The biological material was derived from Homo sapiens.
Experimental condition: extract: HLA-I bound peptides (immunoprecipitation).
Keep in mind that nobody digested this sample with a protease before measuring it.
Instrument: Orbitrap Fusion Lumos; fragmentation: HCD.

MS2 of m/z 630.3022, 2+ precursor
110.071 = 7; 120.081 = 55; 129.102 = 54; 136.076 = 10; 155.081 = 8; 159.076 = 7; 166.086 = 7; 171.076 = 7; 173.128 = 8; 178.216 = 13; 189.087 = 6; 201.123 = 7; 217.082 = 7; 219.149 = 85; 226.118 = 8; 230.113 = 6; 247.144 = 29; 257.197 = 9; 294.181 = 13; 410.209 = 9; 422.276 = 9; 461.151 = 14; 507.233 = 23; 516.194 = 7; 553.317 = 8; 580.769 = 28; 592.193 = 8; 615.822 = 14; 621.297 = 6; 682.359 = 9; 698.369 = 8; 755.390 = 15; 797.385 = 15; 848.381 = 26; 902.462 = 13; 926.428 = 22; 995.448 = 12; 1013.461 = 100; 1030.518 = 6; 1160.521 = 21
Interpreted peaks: 120.081 Imm-F | 166.086 y1 | 189.087 internal SE-CO | 217.082 internal SE | 219.149 a2 | 247.144 b2 | 257.197 internal KK | 294.181 y2 | 422.276 y3 | 461.151 internal SEDE | 507.233 y8++ | 553.317 y4 | 580.769 y9++ | 621.297 precursor-H2O++ | 682.359 y5 | 797.385 y6 | 926.428 y7 | 995.448 y8-H2O | 1013.461 y8 | 1160.521 y9
Proposed peptide: VFSEDEMKKF
Probability: 0.99
PTMs: none
Molecular formula: C57H86N12O18S
Precursor error: -0.4 ppm
Explained intensity: 66%
Backbone bonds with an ion: 9 of 9
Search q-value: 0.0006
Measured neutral mass: 1258.590 Da
Order not fixed by the main ion series: none